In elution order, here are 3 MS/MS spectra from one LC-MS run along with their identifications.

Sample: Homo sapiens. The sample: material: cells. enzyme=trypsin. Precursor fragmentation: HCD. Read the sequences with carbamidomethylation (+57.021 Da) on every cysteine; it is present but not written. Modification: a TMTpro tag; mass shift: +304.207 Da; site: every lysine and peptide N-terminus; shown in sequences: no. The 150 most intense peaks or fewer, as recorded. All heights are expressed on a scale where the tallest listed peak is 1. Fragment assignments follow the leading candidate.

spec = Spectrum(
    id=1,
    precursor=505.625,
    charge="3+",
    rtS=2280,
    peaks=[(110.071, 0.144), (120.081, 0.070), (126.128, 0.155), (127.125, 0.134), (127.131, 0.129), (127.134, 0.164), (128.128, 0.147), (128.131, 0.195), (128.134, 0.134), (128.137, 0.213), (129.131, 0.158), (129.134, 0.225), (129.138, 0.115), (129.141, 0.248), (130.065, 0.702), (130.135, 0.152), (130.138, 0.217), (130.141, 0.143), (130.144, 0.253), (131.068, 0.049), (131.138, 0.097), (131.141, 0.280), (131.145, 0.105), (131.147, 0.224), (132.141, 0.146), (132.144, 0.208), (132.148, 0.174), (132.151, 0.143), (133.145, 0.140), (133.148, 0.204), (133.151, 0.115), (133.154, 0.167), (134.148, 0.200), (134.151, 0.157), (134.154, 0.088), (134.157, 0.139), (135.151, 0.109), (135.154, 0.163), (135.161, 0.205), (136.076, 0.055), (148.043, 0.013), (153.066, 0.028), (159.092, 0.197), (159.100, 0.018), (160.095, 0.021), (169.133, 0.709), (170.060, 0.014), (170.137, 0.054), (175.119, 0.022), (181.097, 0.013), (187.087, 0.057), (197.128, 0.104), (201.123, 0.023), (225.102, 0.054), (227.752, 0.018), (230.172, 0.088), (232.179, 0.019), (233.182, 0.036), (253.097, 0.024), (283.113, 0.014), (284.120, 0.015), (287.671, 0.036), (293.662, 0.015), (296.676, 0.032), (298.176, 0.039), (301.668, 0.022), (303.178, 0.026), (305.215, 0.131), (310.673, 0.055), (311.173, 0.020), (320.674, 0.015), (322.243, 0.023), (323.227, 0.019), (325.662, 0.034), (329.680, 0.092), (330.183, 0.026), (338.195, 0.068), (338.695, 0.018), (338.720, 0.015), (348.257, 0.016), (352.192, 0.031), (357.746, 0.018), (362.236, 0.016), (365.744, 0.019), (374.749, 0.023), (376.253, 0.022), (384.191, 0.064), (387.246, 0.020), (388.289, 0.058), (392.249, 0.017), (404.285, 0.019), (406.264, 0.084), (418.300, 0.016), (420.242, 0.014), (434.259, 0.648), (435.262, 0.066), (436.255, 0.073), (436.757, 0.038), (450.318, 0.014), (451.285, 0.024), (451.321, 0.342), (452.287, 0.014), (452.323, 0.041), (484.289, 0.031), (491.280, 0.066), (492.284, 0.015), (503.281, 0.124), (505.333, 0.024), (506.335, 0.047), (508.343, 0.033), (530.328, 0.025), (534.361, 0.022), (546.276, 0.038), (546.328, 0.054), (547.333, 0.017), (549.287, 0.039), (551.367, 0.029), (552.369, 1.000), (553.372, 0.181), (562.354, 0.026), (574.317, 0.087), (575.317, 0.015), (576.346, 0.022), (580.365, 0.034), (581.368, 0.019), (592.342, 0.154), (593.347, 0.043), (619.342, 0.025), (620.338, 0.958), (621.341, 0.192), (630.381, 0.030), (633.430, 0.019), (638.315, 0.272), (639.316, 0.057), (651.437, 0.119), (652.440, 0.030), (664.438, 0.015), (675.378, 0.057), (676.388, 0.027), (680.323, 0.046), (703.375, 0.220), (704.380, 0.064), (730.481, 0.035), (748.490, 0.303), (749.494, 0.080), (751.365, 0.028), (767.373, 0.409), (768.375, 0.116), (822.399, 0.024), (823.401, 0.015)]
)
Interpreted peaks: y1 (451.321); y2 (552.369); y3 (651.437); y4 (748.490); y4 2+ (374.749); b1 (434.259); b2 (620.338); b3 (767.373); y2-H2O (534.361); y3-H2O (633.430); y4-H2O (730.481); y4-H2O 2+ (365.744); b3-CH4SO (703.375); a1 (406.264); a2 (592.342); precursor-CH4SO 3+ (484.289); internal PV-CO (169.133); internal PV (197.128); internal VT (201.123); internal PVT (298.176); immonium W (159.092); cleaved tag (305.215); reporter ion (126.128); reporter ion (127.125); reporter ion (127.131); reporter ion (127.134); reporter ion (128.128); reporter ion (128.131); reporter ion (128.134); reporter ion (128.137); reporter ion (129.131); reporter ion (129.134); reporter ion (129.138); reporter ion (129.141); reporter ion (130.135); reporter ion (130.138); reporter ion (130.141); reporter ion (130.144); reporter ion (131.138); reporter ion (131.141); reporter ion (131.145); reporter ion (131.147); reporter ion (132.141); reporter ion (132.144); reporter ion (132.148); reporter ion (132.151); reporter ion (133.145); reporter ion (133.148); reporter ion (133.151); reporter ion (133.154); reporter ion (134.148); reporter ion (134.151); reporter ion (134.154); reporter ion (134.157); reporter ion (135.151); reporter ion (135.154); reporter ion (135.161); immonium W isotope (160.095); internal PV-CO isotope (170.137); b1 isotope (435.262); y1 isotope (452.323); y2 isotope (553.372); a2 isotope (593.347); b2 isotope (621.341); y3 isotope (652.440); b3-CH4SO isotope (704.380); y4 isotope (749.494); b3 isotope (768.375)
Ranked matches:
1) EWM[+15.9949]PVTK (prob. 0.99)
Modifications: oxidation on M3
Monoisotopic mass: 1513.8460 Da
Cleavages seen: 6 of 6
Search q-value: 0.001
Source protein: Small ribosomal subunit protein uS5 (RPS2, P15880)
Order not fixed by the main ion series: none

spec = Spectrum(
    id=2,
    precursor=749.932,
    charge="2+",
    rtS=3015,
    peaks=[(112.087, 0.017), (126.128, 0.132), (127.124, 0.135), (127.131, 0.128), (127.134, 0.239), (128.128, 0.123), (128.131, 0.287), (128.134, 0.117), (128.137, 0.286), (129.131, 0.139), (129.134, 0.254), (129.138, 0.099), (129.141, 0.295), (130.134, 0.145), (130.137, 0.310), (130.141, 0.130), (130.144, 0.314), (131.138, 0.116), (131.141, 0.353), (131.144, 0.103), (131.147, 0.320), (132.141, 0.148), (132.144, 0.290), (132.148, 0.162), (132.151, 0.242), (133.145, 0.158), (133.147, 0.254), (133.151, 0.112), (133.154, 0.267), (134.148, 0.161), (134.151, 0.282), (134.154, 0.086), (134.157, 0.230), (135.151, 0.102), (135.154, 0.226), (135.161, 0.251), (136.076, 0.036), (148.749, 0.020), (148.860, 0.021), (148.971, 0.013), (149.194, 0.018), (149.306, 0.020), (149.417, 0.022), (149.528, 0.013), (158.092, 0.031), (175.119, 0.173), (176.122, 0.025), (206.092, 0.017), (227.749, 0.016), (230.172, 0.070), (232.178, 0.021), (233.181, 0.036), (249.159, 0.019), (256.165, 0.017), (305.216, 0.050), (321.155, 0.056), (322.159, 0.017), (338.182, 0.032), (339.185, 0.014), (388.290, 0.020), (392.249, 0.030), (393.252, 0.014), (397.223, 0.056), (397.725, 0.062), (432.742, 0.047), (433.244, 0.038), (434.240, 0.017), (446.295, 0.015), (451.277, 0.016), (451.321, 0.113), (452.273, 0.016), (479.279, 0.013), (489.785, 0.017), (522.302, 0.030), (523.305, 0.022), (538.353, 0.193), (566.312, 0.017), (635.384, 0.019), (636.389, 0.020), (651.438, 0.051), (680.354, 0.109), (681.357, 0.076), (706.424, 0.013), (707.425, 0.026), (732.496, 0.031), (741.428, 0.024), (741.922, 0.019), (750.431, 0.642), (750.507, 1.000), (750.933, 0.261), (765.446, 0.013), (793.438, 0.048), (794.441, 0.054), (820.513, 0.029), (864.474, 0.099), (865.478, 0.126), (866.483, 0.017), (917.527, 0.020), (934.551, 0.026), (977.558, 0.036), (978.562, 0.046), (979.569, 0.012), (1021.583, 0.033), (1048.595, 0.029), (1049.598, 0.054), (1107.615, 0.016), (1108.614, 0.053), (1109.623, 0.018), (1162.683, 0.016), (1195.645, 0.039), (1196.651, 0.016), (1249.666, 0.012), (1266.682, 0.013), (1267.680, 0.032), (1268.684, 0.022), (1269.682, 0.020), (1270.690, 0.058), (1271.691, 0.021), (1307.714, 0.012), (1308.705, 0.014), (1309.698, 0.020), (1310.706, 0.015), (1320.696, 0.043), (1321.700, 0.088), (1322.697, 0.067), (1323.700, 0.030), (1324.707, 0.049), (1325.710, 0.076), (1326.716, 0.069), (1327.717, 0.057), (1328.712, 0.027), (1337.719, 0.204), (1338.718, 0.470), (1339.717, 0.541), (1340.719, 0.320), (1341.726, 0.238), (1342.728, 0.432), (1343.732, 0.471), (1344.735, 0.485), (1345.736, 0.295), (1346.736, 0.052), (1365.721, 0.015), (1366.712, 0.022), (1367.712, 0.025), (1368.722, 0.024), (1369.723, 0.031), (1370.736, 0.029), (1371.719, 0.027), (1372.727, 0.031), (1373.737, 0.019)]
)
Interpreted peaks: y1 (175.119); y2 (338.182); y4 (522.302); y5 (635.384); y6 (706.424); y10 (1107.615); b1 (392.249); b2 (479.279); b3 (566.312); b4 (680.354); b5 (793.438); b6 (864.474); b7 (977.558); b8 (1048.595); y1-NH3 (158.092); y2-NH3 (321.155); y3-NH3 (434.240); b10-NH3 (1307.714); a5 (765.446); immonium R-NH3 (112.087); immonium Y (136.076); cleaved tag (305.216); reporter ion (126.128); reporter ion (127.124); reporter ion (127.131); reporter ion (127.134); reporter ion (128.128); reporter ion (128.131); reporter ion (128.134); reporter ion (128.137); reporter ion (129.131); reporter ion (129.134); reporter ion (129.138); reporter ion (129.141); reporter ion (130.134); reporter ion (130.137); reporter ion (130.141); reporter ion (130.144); reporter ion (131.138); reporter ion (131.141); reporter ion (131.144); reporter ion (131.147); reporter ion (132.141); reporter ion (132.144); reporter ion (132.148); reporter ion (132.151); reporter ion (133.145); reporter ion (133.147); reporter ion (133.151); reporter ion (133.154); reporter ion (134.148); reporter ion (134.151); reporter ion (134.154); reporter ion (134.157); reporter ion (135.151); reporter ion (135.154); reporter ion (135.161); y1 isotope (176.122); y2-NH3 isotope (322.159); y2 isotope (339.185); b1 isotope (393.252); b4 isotope (681.357)
Ranked matches:
1) SSSNLALALYR (prob. 0.99)
Modifications: only the fixed ones
Monoisotopic mass: 1497.8476 Da
Cleavages seen: 10 of 10
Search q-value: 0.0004
Source protein: Carboxypeptidase D (CPD, O75976)
Order not fixed by the main ion series: none

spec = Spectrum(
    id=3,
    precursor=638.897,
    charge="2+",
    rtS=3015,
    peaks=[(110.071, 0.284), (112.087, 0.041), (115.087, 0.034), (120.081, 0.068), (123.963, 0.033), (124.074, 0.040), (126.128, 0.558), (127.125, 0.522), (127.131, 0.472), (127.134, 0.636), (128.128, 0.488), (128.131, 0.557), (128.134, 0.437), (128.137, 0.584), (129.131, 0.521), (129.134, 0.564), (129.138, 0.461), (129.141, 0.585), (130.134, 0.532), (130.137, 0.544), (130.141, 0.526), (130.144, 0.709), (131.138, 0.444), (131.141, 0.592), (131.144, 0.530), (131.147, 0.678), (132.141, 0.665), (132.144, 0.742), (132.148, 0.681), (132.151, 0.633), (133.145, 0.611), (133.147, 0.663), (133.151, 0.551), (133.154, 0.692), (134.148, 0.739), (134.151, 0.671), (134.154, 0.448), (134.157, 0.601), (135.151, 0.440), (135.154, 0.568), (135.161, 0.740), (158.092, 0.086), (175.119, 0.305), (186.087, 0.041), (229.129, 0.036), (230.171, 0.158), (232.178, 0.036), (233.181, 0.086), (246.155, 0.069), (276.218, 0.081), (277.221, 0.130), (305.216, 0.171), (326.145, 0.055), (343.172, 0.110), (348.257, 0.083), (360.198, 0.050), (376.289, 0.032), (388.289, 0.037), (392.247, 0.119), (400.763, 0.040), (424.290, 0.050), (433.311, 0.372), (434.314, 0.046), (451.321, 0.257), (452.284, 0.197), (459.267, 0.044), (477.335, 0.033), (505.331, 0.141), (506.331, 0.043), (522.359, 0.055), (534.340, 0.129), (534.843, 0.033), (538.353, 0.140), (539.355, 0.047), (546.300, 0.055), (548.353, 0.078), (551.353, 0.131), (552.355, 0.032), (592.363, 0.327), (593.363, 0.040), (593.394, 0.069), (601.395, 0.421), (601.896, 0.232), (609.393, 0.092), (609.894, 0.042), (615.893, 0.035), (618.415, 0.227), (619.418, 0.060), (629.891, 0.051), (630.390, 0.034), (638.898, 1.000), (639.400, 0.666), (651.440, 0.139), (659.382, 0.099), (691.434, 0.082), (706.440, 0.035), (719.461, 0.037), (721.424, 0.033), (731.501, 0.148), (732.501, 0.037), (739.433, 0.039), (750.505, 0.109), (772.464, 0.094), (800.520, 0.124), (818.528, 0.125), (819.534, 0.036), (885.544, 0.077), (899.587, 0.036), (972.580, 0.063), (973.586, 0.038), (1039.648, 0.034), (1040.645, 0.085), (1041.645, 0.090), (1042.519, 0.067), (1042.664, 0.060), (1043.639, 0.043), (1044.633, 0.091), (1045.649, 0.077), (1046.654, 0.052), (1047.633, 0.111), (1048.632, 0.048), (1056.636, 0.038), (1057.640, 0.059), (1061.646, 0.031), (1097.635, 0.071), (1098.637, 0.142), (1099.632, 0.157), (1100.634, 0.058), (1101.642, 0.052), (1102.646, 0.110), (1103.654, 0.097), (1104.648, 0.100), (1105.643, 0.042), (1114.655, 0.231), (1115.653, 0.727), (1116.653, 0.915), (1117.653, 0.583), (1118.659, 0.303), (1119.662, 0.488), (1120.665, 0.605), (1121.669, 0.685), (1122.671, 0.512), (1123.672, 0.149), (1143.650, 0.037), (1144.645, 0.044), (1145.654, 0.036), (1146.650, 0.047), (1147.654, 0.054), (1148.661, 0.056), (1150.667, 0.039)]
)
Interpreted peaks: y1 (175.119); y2 (246.155); y3 (360.198); y4 (459.267); y5 (546.300); y6 (659.382); y7 (772.464); y8 (885.544); b1 (392.247); b2 (505.331); b3 (618.415); b4 (731.501); b5 (818.528); y1-NH3 (158.092); y2-NH3 (229.129); y3-NH3 (343.172); b5-H2O (800.520); b6-H2O (899.587); a2 (477.335); precursor-H2O 2+ (629.891); precursor 2+ (638.898); immonium R-NH3 (112.087); cleaved tag (305.216); reporter ion (126.128); reporter ion (127.125); reporter ion (127.131); reporter ion (127.134); reporter ion (128.128); reporter ion (128.131); reporter ion (128.134); reporter ion (128.137); reporter ion (129.131); reporter ion (129.134); reporter ion (129.138); reporter ion (129.141); reporter ion (130.134); reporter ion (130.137); reporter ion (130.141); reporter ion (130.144); reporter ion (131.138); reporter ion (131.141); reporter ion (131.144); reporter ion (131.147); reporter ion (132.141); reporter ion (132.144); reporter ion (132.148); reporter ion (132.151); reporter ion (133.145); reporter ion (133.147); reporter ion (133.151); reporter ion (133.154); reporter ion (134.148); reporter ion (134.151); reporter ion (134.154); reporter ion (134.157); reporter ion (135.151); reporter ion (135.154); reporter ion (135.161); b2 isotope (506.331); b3 isotope (619.418); precursor-H2O 2+ isotope (630.390); precursor 2+ isotope (639.400); b4 isotope (732.501); b5 isotope (819.534)
Ranked matches:
1) SLLLSVNAR (prob. 0.99)
Modifications: only the fixed ones
Monoisotopic mass: 1275.7835 Da
Cleavages seen: 8 of 8
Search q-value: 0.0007
Source protein: Neutral alpha-glucosidase AB (GANAB, Q14697)
Order not fixed by the main ion series: none